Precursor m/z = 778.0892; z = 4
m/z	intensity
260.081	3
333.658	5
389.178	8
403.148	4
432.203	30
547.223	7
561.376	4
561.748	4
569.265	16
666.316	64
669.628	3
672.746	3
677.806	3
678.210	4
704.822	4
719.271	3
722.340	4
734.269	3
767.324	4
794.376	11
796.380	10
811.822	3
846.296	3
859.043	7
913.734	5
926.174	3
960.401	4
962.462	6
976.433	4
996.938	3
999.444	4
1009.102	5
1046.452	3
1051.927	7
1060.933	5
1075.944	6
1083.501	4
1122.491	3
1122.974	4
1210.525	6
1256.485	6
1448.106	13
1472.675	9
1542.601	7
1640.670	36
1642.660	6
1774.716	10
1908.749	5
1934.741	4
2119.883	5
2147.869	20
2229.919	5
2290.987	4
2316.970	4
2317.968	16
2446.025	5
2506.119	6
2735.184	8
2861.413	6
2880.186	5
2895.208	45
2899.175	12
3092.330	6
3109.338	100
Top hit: TLC[+57.0215]C[+57.0215]ATVGRAWGHPC[+57.0215]EMC[+57.0215]PAQPHPC[+57.0215]R
Conf.: high
Modified residues: carbamidomethylation on C3, carbamidomethylation on C4, carbamidomethylation on C15, carbamidomethylation on C18 and carbamidomethylation on C25; Explained intensity: 60%; Backbone bonds with an ion: 12 of 25; From protein: Fibrillin-1 (FBN1, P35555); Protein positions: 207-232; Precursor neutral mass: 3108.328 Da
Fragment matches: 3109.34 (precursor); 666.32 (y5); 2895.21 (y24); 432.20 (y3); 2147.87 (b18); 569.27 (y4); 1448.11 (y24++); 794.38 (y6); 389.18 (y6-NH3++); 2735.18 (y23); 1542.60 (y12); 859.04 (y22+++); 547.22 (y13+++); 962.46 (y8); 2229.92 (y18-NH3); 333.66 (y5++); 2119.88 (a18); 561.75 (y9++); 1122.97 (b19++); 1122.49 (y9); 811.82 (y13-NH3++)

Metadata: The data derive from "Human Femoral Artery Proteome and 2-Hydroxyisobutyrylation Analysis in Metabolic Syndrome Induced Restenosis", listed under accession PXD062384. The sample was sourced from Homo sapiens. Proteins were cut into peptides with trypsin. Data acquired on timsTOF Pro. Where isotope peaks gave a fragment's charge, it was converted to its singly charged m/z.